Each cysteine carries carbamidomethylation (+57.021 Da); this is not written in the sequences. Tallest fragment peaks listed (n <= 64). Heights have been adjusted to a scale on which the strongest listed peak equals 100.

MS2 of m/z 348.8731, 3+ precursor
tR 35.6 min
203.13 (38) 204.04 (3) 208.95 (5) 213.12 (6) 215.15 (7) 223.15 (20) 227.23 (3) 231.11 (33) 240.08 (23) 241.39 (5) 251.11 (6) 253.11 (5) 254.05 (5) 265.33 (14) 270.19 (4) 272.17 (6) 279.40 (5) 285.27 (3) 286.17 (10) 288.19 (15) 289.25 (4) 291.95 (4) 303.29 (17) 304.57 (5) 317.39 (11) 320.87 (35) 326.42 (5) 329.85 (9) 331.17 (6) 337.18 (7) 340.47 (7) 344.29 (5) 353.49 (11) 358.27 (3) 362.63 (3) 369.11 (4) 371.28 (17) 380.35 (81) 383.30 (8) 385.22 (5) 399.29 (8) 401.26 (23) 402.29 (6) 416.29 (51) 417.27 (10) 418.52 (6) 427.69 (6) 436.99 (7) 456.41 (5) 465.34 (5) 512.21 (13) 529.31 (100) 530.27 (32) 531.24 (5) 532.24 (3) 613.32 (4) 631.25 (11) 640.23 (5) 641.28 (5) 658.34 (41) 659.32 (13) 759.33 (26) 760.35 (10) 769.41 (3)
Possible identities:
  DGLTEILRK | firm, 99%
Modifications: none
Precursor mass error: -0.0 ppm
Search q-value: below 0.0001
Measured neutral mass: 1043.597 Da
Order not fixed by the main ion series: G2-L3, R8-K9
Ion assignments: 265.33 = y4^2; 286.17 = b3 or y2-NH3; 303.29 = y2; 329.85 = y5^2; 380.35 = y6^2; 399.29 = y3-NH3; 416.29 = y3; 417.27 = y3 isotope; 465.34 = y8^2; 529.31 = y4; 530.27 = y4 isotope; 658.34 = y5; 659.32 = y5 isotope; 759.33 = y6; 760.35 = y6 isotope

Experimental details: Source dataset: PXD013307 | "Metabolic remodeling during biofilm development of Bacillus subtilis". The biological material was derived from Bacillus subtilis subsp. subtilis NCIB 3610 = ATCC 6051 = DSM 10. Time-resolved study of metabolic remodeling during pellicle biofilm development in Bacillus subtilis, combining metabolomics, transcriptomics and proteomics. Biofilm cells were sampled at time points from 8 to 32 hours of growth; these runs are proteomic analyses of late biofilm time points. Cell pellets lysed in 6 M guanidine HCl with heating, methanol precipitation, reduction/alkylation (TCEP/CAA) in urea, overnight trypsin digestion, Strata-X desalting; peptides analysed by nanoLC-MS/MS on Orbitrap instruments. Conditions of this sample: strain: NCIB 3610; material: pellicle biofilm cells; time: 32 h. Protease for the digest: trypsin. MS2 fragmentation method: HCD. MS2 resolution: low (0.5 m/z tolerance).